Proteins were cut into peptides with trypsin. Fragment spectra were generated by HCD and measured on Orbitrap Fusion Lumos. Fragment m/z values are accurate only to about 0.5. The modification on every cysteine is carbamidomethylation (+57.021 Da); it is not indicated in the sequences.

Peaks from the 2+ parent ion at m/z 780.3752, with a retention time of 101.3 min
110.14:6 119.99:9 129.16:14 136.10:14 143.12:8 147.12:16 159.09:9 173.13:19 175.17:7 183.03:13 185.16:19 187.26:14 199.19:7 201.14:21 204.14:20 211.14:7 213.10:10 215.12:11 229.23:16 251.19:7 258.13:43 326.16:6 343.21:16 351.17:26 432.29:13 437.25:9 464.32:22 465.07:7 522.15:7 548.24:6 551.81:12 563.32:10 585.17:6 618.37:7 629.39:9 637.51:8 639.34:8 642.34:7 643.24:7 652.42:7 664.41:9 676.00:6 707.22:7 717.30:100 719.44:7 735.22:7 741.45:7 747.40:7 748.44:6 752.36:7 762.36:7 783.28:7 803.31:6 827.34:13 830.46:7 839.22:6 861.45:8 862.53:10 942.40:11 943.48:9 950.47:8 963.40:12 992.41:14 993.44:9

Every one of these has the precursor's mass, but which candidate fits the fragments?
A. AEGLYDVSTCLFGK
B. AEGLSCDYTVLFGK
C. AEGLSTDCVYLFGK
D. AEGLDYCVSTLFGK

It is B, AEGLSCDYTVLFGK.

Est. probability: 0.99
Annotation:
  147.12 y1 +K
  204.14 y2 +G
  351.17 y3 +F
  464.32 y4 +L
  563.32 y5 +V
  664.41 y6 +T
  827.34 y7 +Y
  942.40 y8 +D
  551.81 y9²⁺ +C
  201.14 b2 +AE
  258.13 b3 +G
  618.37 b6 +LSC
  129.16 y1-H2O
  183.03 b2-H2O
  173.13 a2
  343.21 a4
  119.99 immonium F
  136.10 immonium Y